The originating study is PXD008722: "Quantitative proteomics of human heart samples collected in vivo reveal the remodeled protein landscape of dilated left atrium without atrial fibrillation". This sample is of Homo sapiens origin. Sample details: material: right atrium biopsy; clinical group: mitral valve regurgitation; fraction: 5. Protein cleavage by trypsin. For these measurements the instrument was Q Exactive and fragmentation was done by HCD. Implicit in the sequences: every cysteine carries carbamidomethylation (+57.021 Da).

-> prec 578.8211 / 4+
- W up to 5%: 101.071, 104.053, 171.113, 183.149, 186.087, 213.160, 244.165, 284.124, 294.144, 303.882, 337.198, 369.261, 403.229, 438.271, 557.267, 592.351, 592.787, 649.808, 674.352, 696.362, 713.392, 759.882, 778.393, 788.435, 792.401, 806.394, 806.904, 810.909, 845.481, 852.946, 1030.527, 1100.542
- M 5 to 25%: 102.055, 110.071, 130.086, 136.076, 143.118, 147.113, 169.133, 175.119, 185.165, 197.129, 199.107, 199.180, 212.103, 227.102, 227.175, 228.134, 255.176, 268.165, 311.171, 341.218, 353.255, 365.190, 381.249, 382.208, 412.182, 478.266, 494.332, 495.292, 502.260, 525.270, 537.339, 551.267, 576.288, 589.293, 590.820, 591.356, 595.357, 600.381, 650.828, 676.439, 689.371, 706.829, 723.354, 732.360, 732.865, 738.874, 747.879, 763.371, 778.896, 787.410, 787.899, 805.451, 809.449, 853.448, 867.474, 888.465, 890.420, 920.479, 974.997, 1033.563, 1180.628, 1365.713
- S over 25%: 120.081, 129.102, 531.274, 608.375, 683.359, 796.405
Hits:
  ILNPVAIPEGQFIDSRKGTEK (confidence 99%)
Chemical formula: C103H170N28O32 | Precursor error: +0.7 ppm | Intensity explained: 60% | Source protein: Myosin-6 (MYH6, P13533)
Fragment assignments: 796.405 is y14^2; 129.102 is y1-H2O; 531.274 is y14^3; 683.359 is y12^2; 608.375 is b6; 120.081 is F immonium; 747.879 is y13^2; 268.165 is internal PVA; 199.180 is a2; 787.899 is y14-NH3^2; 199.107 is internal PE-CO; 805.451 is y7; 227.175 is b2; 227.102 is internal PE; 341.218 is b3; 920.479 is y8; 197.129 is internal PV; 382.208 is internal NPVA; 169.133 is internal PV-CO; 888.465 is y16^2; 147.113 is y1; 311.171 is internal NPV; 1180.628 is y10; 381.249 is internal PVAI; 1033.563 is y9; 130.086 is y1-NH3; 537.339 is b5; 212.103 is internal NP; 738.874 is y13-H2O^2; 102.055 is E immonium; 853.448 is y15^2 iso1; 590.820 is y10^2; 1365.713 is y12; 228.134 is internal LN; 143.118 is internal VA-CO; 412.182 is internal PEGQ; 186.087 is internal GQ; 101.071 is Q immonium; 852.946 is y15^2; 403.229 is y7^2; 171.113 is internal VA; 674.352 is y12-H2O^2; 284.124 is internal PEG; 438.271 is b4